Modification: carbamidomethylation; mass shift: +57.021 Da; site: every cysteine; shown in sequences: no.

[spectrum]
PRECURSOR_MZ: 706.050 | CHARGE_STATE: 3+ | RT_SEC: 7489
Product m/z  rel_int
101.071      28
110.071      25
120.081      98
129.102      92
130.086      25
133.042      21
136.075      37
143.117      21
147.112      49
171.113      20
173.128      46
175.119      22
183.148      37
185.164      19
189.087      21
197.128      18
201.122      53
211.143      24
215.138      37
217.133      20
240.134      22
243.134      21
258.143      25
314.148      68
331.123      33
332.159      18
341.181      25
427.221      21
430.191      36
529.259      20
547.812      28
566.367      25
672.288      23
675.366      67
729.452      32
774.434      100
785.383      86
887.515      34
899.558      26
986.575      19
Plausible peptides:
  MPTLDNIPFSLIVSQDVVK	0.90
Calculated monoisotopic mass: 2115.1286 Da
Species: Homo sapiens
Peak assignments: y1 = 147.112 | y3²⁺ = 173.128 | y6 = 675.366 | y7 = 774.434 | y8 = 887.515 | b7 = 785.383 | y1-H2O = 129.102 | y1-NH3 = 130.086 | PFS-H2O internal = 314.148 | SQD internal = 331.123 | PFS internal = 332.159 | PTLD internal = 427.221 | VSQD internal = 430.191 | Imm-Q = 101.071 | Imm-F = 120.081

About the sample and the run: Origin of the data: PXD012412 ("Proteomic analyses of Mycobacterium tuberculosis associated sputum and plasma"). The study's record names Mycobacterium tuberculosis and Homo sapiens. Recorded for this sample: extract: FASP tryptic digest. Protease used: trypsin. Instrument: Q Exactive (fragmentation by HCD).